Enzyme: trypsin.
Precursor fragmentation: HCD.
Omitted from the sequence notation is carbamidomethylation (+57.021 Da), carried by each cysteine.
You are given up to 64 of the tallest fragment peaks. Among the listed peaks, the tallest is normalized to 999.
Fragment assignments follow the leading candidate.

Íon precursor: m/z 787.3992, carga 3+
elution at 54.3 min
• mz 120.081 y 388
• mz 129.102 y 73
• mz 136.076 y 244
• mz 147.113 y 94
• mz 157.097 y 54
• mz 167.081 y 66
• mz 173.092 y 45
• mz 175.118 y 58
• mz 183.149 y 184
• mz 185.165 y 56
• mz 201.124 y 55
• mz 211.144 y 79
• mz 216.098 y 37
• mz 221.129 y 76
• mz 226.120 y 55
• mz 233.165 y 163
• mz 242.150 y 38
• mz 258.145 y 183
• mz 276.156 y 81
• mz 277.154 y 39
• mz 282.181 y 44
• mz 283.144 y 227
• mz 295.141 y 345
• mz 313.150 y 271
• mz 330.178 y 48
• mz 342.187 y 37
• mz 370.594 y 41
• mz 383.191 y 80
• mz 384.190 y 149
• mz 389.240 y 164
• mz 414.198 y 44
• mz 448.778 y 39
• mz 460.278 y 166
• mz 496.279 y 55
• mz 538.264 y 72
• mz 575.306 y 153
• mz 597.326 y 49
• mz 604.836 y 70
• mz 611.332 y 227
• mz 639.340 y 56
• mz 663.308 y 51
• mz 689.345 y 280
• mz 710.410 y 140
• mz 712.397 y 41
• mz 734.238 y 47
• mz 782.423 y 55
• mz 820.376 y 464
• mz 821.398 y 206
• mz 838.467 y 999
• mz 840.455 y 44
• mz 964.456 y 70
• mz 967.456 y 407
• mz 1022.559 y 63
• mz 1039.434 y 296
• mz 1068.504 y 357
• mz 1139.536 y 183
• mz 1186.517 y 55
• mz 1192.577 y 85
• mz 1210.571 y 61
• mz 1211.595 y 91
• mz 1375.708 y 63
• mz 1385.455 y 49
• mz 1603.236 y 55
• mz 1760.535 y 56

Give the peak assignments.
147.113: y1+ +K | 276.156: y2+ +E | 389.240: y3+ +I | 460.278: y4+ +A | 575.306: y5+ +D | 689.345: y6+ +N | 967.456: y8+ +FM | 1068.504: y9+ +T | 1139.536: y10+ +A | 1210.571: y11+ +A | 211.144: b2+ +LP | 496.279: b5+ +IGN[Deamidated] | 597.326: b6+ +T | 710.410: b7+ +I | 838.467: b8+ +Q | 1022.559: b10+ +PS | 129.102: y1-H2O+ | 258.145: y2-H2O+ | 1192.577: y11-H2O+ | 1375.708: b14-H2O+ | 183.149: a2+ | 173.092: internal AT | 216.098: internal SQ | 226.120: internal QP | 242.150: internal IQ | 295.141: internal QPS-H2O | 313.150: internal QPS | 383.191: internal PIGN[Deamidated] | 384.190: internal PSQA | 414.198: internal NDAI | 120.081: immonium F

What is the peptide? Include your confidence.
1. LPIGN[Deamidated]TIQPSQAATFMNDAIEK	99%

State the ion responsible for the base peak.
For m/z 838.467, the assignment is b8+: the first 8 residues (LPIGNTIQ), charge 1+.

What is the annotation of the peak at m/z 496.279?
The signal at m/z 496.279 is annotated b5+: the first 5 residues (LPIGN), charge 1+.

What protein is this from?
U4/U6 small nuclear ribonucleoprotein Prp3 (PRPF3, O43395), residues 181 to 202.

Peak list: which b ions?
b2, b5, b6, b7, b8 and b10.